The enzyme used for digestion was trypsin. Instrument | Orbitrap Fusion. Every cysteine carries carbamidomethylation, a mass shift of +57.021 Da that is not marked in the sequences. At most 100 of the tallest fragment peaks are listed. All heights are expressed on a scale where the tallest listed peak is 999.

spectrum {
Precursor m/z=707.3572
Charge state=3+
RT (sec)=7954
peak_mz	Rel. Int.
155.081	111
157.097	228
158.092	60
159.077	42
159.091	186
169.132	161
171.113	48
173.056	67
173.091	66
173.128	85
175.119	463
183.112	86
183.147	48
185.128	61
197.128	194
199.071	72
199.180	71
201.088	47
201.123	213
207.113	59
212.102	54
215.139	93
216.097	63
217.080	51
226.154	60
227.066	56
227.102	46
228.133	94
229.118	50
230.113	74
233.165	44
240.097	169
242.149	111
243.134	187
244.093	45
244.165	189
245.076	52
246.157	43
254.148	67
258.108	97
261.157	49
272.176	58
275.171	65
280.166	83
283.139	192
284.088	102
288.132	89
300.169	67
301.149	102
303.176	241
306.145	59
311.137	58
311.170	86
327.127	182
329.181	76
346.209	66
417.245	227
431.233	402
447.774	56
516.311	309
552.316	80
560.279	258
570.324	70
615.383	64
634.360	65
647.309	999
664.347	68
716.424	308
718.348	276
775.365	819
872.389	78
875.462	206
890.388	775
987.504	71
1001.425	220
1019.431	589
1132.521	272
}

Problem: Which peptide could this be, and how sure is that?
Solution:
- GVATQIFSALLEN[+0.9840]GASEQGAR 0.99

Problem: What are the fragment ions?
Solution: 155.081 int AT-H2O | 157.097 b2 | 158.092 y1-NH3 | 159.077 int SA | 171.113 int VA | 173.056 int N[+0.9840]G | 173.091 int AT | 175.119 y1 | 185.128 int AL | 199.071 int SE-H2O | 212.102 int TQ-H2O | 215.139 int LE-CO | 216.097 int GAS | 217.080 int SE | 227.066 int EN[+0.9840]-H2O | 228.133 b3 | 230.113 int TQ | 233.165 int IF-CO | 240.097 int EQ-H2O | 242.149 int QI | 243.134 int LE | 244.093 int N[+0.9840]GA | 245.076 int EN[+0.9840] | 246.157 y2 | 258.108 int EQ | 261.157 int IF | 283.139 int ATQ-H2O | 288.132 int FSA-H2O | 301.149 int ATQ | 303.176 y3 | 306.145 int FSA | 311.170 b4-H2O | 329.181 b4 | 431.233 y4 | 552.316 b6-H2O | 560.279 y5 | 570.324 b6 | 647.309 y6 | 718.348 y7 | 775.365 y8 | 872.389 y9-H2O | 875.462 b9 | 890.388 y9 | 1001.425 y10-H2O | 1019.431 y10 | 1132.521 y11

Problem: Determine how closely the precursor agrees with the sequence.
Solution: The computed m/z is 707.3588; the error is therefore -2.3 ppm.